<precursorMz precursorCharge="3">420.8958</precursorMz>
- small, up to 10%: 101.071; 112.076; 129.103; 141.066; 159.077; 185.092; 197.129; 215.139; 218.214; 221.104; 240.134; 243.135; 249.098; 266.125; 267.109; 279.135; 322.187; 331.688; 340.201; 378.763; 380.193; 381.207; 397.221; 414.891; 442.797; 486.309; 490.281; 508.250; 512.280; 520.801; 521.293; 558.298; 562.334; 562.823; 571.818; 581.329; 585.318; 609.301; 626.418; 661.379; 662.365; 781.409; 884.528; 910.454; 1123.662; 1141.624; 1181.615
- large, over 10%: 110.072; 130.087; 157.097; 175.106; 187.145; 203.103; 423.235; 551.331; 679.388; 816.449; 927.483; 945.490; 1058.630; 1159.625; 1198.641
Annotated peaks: 322.187 (y2 +FR), 423.235 (y3 +T), 551.331 (y4 +K), 679.388 (y5 +Q), 340.201 (y5++), 816.449 (y6 +H), 945.490 (y7 +E), 1159.625 (y9 +TL), 203.103 (b2 +TT), 661.379 (y5-H2O), 662.365 (y5-NH3), 331.688 (y5-NH3++), 927.483 (y7-H2O), 185.092 (b2-H2O), 175.106 (a2), 414.891 (precursor-H2O+++), 187.145 (TL-CO internal), 197.129 (TL-H2O internal), 215.139 (TL internal), 243.135 (LE internal), 249.098 (EH-H2O internal), 266.125 (HQ internal), 267.109 (EH internal), 380.193 (LEH internal), 508.250 (LEHQ internal), 101.071 (imm. Q), 110.072 (imm. H)
Proposed sequence: TTLEHQKTFR
Estimated probability: 0.99
Could also be: none
Modified residues: none
Elemental formula: C55H89N17O17
Monoisotopic mass: 1259.6622 Da
Intensity explained: 59%
Backbone bonds with an ion: 8 of 9
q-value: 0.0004
Source protein: Eukaryotic translation initiation factor 3 subunit I (EIF3I, Q13347)
Species: Homo sapiens
Neutral mass: 1259.666 Da
Residues whose order the peaks leave open: F9-R10

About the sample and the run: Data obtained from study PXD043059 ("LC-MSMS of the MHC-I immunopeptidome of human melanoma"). Sample from Homo sapiens. Experimental condition: extract: MHC class I immunoprecipitated peptides. Prep note: protease digestion skipped. Tandem mass spectra were obtained on orbitrap.